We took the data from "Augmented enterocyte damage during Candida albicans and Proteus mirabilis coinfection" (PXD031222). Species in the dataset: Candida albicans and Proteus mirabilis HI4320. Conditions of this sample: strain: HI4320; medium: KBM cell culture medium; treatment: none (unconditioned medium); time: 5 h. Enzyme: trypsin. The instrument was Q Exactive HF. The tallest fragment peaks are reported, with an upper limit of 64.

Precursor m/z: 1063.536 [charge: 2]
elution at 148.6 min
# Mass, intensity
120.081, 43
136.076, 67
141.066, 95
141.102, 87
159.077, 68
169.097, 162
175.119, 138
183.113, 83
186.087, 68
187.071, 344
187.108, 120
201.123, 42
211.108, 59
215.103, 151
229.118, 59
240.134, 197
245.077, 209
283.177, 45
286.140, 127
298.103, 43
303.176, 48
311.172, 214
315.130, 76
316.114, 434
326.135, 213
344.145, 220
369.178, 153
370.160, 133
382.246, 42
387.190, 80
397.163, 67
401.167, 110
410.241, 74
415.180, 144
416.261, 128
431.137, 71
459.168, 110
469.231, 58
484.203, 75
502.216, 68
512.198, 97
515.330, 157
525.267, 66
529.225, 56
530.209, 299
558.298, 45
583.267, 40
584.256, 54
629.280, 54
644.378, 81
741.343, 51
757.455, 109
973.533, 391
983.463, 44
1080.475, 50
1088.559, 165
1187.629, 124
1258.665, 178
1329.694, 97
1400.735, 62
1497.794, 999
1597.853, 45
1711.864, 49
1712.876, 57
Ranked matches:
  AN(+0.98)EVDVPAAAVDSEIEVLQR | 95%
Molecular formula: C90H148N24O35
Intensity explained: 78%
Cleavages seen: 17 of 19
Protein: Trigger factor (tig, B4EU52)
Species: Proteus mirabilis
Stretches of unproven order: A1-N2, S13-E14
Marked peaks: internal-PA-28 (141.102); a2 (159.077); internal-PA (169.097); y1 (175.119); b2 (187.071); internal-VD-28 (187.108); internal-EV-28 (201.123); internal-EV-18 (211.108); internal-VD (215.103); internal-EV (229.118); internal-PAA (240.134); internal-N(+0.98)E (245.077); internal-AVD (286.140); b3-18 (298.103); y2 (303.176); internal-PAAA (311.172); b3 (316.114); internal-N(+0.98)EV-18 (326.135); internal-N(+0.98)EV (344.145); a4 (387.190); internal-PAAAV (410.241); b4 (415.180); y3 (416.261); a5 (502.216); b5-18 (512.198); y4 (515.330); internal-PAAAVD (525.267); b5 (530.209); b6 (629.280); y5 (644.378); y6 (757.455); y8 (973.533); y9 (1088.559); y10 (1187.629); y11 (1258.665); y12 (1329.694); y13 (1400.735); y14 (1497.794)